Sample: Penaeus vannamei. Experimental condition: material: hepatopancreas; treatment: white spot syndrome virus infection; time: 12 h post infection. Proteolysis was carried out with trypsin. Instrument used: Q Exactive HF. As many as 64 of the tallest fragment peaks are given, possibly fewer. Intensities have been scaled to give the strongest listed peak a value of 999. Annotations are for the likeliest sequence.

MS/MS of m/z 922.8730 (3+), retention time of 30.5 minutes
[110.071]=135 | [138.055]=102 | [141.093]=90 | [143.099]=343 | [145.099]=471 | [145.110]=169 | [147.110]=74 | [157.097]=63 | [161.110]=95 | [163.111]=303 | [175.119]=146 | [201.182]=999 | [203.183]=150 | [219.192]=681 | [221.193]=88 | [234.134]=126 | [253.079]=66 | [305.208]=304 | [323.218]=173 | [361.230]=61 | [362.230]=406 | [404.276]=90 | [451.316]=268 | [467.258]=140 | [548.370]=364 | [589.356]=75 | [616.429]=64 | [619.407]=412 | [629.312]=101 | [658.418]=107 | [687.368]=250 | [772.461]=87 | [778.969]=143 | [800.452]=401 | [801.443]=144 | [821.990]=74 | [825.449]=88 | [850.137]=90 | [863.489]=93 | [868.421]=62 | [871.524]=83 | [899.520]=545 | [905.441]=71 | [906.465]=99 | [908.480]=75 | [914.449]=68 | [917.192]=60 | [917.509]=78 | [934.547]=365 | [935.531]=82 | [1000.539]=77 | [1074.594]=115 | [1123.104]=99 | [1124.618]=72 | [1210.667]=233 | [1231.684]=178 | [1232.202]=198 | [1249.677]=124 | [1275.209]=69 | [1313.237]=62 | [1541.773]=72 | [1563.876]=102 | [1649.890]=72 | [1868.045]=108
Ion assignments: y1 (451.316); y2 (548.370); y3 (619.407); y5 (863.489); y6 (1000.539); y8 (1210.667); y9^2 (821.990); y11 (1868.045); y11^2 (934.547); b1 (362.230); b4 (687.368); b5 (800.452); b6 (899.520); b8 (1124.618); b9^2 (778.969); b14^2 (1074.594); a5 (772.461); a6 (871.524); precursor-17^3 (917.192); internal PQK(itraq8) (658.418); immonium H (110.071); whole tag (305.208)
Rank 1: (itraq8)-GPNNLVPQK(itraq8)PLHEDAPK(itraq8)
Certainty: secure
Formula: C103[13C]21H204N33[15N]3O34
Mass error: +0.6 ppm
Share of listed intensity explained: 42%
Cleavages seen: 11 of 16
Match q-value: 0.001
From protein: transketolase (C7M84_021151, A0A423SA92)
Position in protein: 284-300
Order taken from the database: P2-N4, P7-Q8, P10-L11, E13-D14